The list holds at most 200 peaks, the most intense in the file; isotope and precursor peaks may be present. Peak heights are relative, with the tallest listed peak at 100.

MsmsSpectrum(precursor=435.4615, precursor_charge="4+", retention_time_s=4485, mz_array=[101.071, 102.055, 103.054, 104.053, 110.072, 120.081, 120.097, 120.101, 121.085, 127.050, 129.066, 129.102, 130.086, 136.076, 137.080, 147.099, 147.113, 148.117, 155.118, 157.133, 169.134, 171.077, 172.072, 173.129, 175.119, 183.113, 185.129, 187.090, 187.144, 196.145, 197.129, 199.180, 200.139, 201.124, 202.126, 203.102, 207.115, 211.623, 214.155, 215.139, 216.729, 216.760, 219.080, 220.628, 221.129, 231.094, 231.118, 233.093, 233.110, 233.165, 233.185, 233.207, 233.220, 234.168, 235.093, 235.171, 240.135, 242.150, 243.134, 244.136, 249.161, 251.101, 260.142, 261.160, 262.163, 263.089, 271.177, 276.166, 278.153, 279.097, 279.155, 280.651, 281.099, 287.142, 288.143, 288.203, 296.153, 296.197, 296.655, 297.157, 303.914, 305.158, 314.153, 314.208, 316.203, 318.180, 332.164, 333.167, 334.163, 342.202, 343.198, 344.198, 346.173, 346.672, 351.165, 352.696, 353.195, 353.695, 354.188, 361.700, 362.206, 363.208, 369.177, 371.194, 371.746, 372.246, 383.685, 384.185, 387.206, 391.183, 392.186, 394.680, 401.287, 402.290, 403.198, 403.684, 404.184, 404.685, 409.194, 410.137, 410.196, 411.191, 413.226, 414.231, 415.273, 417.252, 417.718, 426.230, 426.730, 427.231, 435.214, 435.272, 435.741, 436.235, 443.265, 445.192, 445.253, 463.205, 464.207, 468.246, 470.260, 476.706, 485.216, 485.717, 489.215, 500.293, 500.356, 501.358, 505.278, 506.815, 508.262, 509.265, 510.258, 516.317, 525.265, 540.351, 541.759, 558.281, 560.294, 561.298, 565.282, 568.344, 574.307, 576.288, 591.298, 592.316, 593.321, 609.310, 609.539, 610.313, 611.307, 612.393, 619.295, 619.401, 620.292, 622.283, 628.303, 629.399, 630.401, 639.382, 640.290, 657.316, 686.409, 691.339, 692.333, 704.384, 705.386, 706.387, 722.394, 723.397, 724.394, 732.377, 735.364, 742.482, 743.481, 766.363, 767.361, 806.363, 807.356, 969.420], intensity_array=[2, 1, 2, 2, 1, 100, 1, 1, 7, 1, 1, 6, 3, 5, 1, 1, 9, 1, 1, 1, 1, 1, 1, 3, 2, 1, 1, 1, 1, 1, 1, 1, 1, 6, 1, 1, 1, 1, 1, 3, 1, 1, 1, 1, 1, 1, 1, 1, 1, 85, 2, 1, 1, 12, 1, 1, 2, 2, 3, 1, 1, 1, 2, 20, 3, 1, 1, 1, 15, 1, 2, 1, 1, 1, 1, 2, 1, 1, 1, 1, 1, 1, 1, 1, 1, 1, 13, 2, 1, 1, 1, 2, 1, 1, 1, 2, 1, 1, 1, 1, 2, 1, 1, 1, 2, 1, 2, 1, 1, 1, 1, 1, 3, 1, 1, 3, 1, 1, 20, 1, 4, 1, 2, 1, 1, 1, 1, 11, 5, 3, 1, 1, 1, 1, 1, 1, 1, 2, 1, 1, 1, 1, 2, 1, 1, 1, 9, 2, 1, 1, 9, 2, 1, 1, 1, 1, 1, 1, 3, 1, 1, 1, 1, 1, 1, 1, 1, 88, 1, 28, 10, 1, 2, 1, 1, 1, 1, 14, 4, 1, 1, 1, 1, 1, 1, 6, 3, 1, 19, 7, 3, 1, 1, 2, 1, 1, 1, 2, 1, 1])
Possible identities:
1. EKEVGNLYDMFHTR 99%
Mods: none
Chemical formula: C76H115N21O24S
Calculated monoisotopic mass: 1737.8145 Da
Error: +1.4 ppm
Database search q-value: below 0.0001
Protein match: Deoxynucleoside triphosphate triphosphohydrolase SAMHD1 (Samhd1, Q60710)
Protein positions: 396-409
Protein's organism: Mus musculus
Neutral mass: 1737.817 Da
Order not shown by the fragments: K2-N6
Marked peaks: 102.055 a(1), 104.053 imm. M, 110.072 imm. H, 120.081 imm. F, 121.085 imm. F isotope, 136.076 imm. Y, 137.080 imm. Y isotope, 175.119 y(1), 207.115 y(3)++, 231.118 y(5)+++, 240.135 b(2)-H2O, 276.166 y(2), 280.651 y(4)++, 346.173 y(5)++, 346.672 y(5)++ isotope, 369.177 b(3)-H2O, 394.680 y(6)-H2O++, 403.198 y(13)++++, 403.684 y(6)++, 404.184 y(6)++ isotope, 404.685 y(6)++ 2nd isotope, 410.137 internal YDM, 413.226 y(3), 414.231 y(3) isotope, 468.246 b(4)-H2O, 476.706 y(7)-NH3++, 485.216 y(7)++, 485.717 y(7)++ isotope, 525.265 b(5)-H2O, 541.759 y(8)++, 560.294 y(4), 561.298 y(4) isotope, 640.290 b(6)-NH3, 657.316 b(6), 691.339 y(5), 806.363 y(6), 969.420 y(7)
Probable second peptide in the scan: GAIEVLIR (2+, m/z 435.77): 129.066 b(2), 242.150 b(3), 288.203 y(2), 371.194 b(4), 401.287 y(3), 470.260 b(5), 500.356 y(4), 629.399 y(5), 742.482 y(6)

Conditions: Sample: Mus musculus. Recorded for this sample: genotype: wild type; health: healthy. The digest was prepared with trypsin. Spectra were recorded on Q Exactive HF-X using HCD fragmentation.